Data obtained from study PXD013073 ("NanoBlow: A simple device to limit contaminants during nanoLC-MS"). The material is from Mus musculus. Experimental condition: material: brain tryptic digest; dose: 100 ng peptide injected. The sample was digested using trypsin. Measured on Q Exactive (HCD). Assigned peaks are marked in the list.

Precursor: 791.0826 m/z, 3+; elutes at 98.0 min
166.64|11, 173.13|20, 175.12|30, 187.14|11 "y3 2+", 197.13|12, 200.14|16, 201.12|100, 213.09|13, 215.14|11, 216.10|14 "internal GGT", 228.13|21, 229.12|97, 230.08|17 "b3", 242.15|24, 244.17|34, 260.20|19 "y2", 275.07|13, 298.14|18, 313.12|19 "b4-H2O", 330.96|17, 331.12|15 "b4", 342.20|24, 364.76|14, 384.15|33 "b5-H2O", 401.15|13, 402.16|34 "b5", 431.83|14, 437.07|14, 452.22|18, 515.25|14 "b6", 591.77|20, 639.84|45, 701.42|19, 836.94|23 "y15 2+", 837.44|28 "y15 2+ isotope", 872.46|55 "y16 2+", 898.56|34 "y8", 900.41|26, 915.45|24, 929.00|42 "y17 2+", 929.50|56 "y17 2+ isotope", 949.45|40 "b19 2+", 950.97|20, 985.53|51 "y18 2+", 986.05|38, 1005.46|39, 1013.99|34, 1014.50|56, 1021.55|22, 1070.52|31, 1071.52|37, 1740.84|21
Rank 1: DGGTALLAASQYGHMPVVETLLK (good)
Chemical formula: C105H171N27O33S
Matched intensity: 34%
Bond coverage: 10 of 22
Protein: Ankyrin repeat domain 29 (Ankrd29, D3YVV3)
Residues: 111-133
Organism: Mus musculus
Neutral mass: 2370.226 Da